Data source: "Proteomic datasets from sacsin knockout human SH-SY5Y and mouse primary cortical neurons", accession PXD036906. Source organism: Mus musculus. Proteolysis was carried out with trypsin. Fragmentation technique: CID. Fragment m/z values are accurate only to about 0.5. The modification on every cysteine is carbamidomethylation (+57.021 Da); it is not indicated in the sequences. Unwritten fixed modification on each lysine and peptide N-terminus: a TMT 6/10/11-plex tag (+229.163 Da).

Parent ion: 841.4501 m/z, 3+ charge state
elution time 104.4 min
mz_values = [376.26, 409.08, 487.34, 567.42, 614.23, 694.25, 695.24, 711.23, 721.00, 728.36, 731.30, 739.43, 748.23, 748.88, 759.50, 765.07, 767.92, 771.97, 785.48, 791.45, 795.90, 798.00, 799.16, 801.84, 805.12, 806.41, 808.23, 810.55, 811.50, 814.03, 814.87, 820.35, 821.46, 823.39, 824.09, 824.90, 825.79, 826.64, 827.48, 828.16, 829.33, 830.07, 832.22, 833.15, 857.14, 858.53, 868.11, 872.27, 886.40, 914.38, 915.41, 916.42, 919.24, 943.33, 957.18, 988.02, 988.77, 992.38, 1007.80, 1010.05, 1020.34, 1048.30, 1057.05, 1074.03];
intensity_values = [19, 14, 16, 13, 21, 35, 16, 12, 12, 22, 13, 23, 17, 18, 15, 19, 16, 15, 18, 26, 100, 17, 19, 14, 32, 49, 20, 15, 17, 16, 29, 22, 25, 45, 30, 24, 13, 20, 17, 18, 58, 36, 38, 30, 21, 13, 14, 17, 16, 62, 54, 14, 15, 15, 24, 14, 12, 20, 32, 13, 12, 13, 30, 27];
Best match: YVAAM[Oxidation]VLSAAGDTLGYFNGK [90%]
Modified residues: oxidation on M5
Elemental formula: C109[13C]8H182N24[15N]2O33S
Error: -0.3 ppm
Matched intensity: 21%
Backbone bonds with an ion: 4 of 19
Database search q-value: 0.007
From protein: ADP-ribosylhydrolase ARH1 (Adprh, P54923)
Annotated peaks: 376.26 y1, 694.25 y4, 695.24 y4 isotope, 748.23 b13^2, 795.90 b14-18^2, 805.12 b14^2, 914.38 y6, 1074.03 b19^2